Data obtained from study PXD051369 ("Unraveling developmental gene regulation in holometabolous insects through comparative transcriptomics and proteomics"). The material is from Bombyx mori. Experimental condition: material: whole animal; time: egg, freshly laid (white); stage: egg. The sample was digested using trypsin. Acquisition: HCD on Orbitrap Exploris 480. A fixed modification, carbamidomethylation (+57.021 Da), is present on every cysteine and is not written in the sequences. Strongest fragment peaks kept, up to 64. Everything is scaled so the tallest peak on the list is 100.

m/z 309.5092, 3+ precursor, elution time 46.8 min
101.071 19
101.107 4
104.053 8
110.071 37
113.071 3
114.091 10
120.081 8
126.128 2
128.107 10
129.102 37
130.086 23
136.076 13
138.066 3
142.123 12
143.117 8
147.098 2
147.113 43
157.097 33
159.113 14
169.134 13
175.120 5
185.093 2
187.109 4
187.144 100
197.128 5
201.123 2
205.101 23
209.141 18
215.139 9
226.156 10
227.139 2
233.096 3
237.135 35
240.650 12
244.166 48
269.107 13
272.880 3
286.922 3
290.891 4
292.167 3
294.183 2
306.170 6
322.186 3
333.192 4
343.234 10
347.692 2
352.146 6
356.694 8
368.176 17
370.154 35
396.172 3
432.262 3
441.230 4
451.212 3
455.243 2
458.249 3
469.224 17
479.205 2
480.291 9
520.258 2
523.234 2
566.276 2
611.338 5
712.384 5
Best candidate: TITMHVPK (0.99)
Formula: C41H71N11O11S
Calculated monoisotopic mass: 925.5055 Da
Error: +0.3 ppm
Matched intensity: 72%
Backbone bonds with an ion: 6 of 7
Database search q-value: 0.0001
Protein match: Mitochondrial aldehyde dehydrogenase (692889, Q2F5Y9)
Position in protein: 477-484
Organism: Bombyx mori
Observed mass: 925.506 Da
Matched peaks: 101.107 (imm. K), 104.053 (imm. M), 110.071 (imm. H), 129.102 (y1-H2O), 130.086 (y1-NH3), 147.113 (y1), 187.144 (a2), 197.128 (b2-H2O), 205.101 (int. TM-CO), 209.141 (int. HV-CO), 215.139 (b2), 226.156 (y2-H2O), 227.139 (y2-NH3), 233.096 (int. TM), 237.135 (int. HV), 240.650 (y4^2), 244.166 (y2), 269.107 (int. MH), 306.170 (y5^2), 343.234 (y3), 347.692 (y6-H2O^2), 352.146 (int. TMH-H2O), 356.694 (y6^2), 368.176 (int. MHV), 370.154 (int. TMH), 469.224 (int. TMHV), 480.291 (y4), 566.276 (b5-H2O), 611.338 (y5), 712.384 (y6)